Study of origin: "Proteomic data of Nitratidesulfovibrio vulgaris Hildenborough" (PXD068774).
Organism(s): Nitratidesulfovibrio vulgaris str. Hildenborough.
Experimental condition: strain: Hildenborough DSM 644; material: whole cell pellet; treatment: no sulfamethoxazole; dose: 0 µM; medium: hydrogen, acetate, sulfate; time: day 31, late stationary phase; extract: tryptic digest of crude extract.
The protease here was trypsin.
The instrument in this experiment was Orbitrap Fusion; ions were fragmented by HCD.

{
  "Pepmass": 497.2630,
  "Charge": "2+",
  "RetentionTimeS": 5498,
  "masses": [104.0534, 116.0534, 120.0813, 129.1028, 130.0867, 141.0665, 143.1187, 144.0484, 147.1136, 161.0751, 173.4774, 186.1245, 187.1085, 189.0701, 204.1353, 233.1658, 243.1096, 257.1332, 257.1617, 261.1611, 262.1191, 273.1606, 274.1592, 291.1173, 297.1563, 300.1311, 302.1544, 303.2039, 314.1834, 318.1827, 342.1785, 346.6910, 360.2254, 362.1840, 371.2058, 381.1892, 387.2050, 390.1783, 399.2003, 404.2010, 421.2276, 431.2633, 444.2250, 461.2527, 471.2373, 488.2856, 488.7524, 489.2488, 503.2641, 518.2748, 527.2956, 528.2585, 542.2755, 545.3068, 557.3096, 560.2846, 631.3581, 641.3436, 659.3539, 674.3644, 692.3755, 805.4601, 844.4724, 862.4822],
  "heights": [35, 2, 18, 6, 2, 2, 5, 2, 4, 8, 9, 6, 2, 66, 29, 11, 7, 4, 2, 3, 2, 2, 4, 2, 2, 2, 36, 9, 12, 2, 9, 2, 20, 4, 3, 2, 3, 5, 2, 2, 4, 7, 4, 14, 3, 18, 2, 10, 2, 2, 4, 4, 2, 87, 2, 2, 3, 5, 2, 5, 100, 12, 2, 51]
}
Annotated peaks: y1 +K 147.11 | y2 +G 204.14 | y3 +V 303.20 | y4 +G 360.23 | y5 +A 431.26 | y6 +G 488.29 | y7 +G 545.31 | y7²⁺ 273.16 | y8 +F 692.38 | y8²⁺ 346.69 | y9 +L 805.46 | y10 +G 862.48 | b2 +MG 189.07 | b3 +L 302.15 | y1-H2O 129.10 | y1-NH3 130.09 | y2-H2O 186.12 | y2-NH3 187.11 | a2 161.08 | a3 274.16 | parent-NH3²⁺ 488.75 | int(LF-CO) 233.17 | int(GGAG) 243.11 | int(LF) 261.16 | int(FGG) 262.12 | int(GLF) 318.18 | imm M 104.05 | imm F 120.08
Shortlist: {"MGLFGGAGVGK": 0.99}
Chemical formula: C44H72N12O12S; Calculated mass: 992.5113 Da; Precursor error: +0.1 ppm; Explained intensity: 79%; Cleavages seen: 10 of 10; Observed mass: 992.511 Da